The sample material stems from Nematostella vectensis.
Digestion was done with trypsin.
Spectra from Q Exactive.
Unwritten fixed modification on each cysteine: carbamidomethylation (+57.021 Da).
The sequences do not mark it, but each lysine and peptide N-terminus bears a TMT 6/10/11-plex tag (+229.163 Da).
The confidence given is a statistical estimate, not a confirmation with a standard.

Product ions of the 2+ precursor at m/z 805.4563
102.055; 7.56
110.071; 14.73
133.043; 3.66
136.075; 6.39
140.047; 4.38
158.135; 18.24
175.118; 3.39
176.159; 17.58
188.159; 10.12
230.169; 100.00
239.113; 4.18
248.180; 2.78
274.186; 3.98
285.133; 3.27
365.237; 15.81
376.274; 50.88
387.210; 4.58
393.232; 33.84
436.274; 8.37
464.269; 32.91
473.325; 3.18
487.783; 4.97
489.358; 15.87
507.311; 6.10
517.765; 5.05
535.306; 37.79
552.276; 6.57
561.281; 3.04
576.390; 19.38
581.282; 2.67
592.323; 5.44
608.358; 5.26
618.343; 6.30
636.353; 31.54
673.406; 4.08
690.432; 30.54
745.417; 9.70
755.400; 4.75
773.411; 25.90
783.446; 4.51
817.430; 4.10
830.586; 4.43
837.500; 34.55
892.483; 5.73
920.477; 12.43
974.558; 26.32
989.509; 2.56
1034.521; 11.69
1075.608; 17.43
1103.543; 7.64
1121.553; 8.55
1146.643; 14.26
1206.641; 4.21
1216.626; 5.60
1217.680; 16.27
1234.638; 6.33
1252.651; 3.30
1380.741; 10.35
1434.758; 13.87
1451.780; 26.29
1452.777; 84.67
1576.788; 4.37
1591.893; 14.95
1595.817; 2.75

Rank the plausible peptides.
1) YAATHFNSIK (0.99)

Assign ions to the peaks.
110.071 = imm. H | 136.075 = imm. Y | 230.169 = tag ion | 239.113 = internal TH | 285.133 = internal HF | 365.237 = a1 | 376.274 = y1 | 387.210 = b5^2 | 393.232 = b1 | 436.274 = a2 | 464.269 = b2 | 487.783 = y6^2 | 489.358 = y2 | 507.311 = a3 | 517.765 = b7^2 | 535.306 = b3 | 552.276 = b8-18^2 | 561.281 = b8^2 | 576.390 = y3 | 608.358 = a4 | 618.343 = b4-18 | 636.353 = b4 | 673.406 = y4-17 | 690.432 = y4 | 745.417 = a5 | 755.400 = b5-18 | 773.411 = b5 | 837.500 = y5 | 892.483 = a6 | 920.477 = b6 | 974.558 = y6 | 1034.521 = b7 | 1075.608 = y7 | 1103.543 = b8-18 | 1121.553 = b8 | 1146.643 = y8 | 1206.641 = a9 | 1216.626 = b9-18 | 1217.680 = y9 | 1234.638 = b9

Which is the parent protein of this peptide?
Class II aldolase/adducin N-terminal domain-containing protein (NEMVEDRAFT_v1g97774, A7RYC2), residues 223 to 232.